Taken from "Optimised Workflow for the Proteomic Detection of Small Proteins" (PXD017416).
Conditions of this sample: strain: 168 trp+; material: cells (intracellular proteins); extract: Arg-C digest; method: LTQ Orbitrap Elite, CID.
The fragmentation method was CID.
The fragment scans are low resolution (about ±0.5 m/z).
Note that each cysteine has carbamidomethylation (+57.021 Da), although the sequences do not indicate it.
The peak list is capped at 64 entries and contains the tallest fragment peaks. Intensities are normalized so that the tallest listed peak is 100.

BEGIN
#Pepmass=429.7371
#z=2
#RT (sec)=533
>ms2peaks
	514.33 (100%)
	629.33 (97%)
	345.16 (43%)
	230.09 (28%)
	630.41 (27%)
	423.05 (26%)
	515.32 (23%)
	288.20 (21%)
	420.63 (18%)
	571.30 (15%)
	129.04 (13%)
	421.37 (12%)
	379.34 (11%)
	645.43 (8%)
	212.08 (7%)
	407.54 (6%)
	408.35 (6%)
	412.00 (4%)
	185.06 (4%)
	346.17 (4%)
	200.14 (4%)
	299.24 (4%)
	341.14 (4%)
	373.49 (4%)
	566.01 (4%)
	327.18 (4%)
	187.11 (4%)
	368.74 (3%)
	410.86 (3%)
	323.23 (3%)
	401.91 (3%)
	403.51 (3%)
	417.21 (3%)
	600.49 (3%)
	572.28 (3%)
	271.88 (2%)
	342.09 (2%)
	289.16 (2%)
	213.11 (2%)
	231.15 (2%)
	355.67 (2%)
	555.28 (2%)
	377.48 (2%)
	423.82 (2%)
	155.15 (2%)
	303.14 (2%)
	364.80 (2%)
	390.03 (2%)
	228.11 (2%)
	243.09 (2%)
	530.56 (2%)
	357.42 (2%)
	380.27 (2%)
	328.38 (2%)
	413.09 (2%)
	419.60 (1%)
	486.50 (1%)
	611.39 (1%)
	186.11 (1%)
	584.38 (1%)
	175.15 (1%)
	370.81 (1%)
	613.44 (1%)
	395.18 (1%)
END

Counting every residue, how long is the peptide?
7 amino acid residues.

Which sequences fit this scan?
TKDPELR, probability 0.99

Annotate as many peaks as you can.
y2 = 288.20, y3 = 417.21, y4 = 514.33, y5 = 629.33, y6(2+) = 379.34, b2 = 230.09, b3 = 345.16, b5 = 571.30, b2-H2O = 212.08, b3-H2O = 327.18, parent-H2O(2+) = 420.63, y4 iso1 = 515.32, b5 iso1 = 572.28, y5 iso1 = 630.41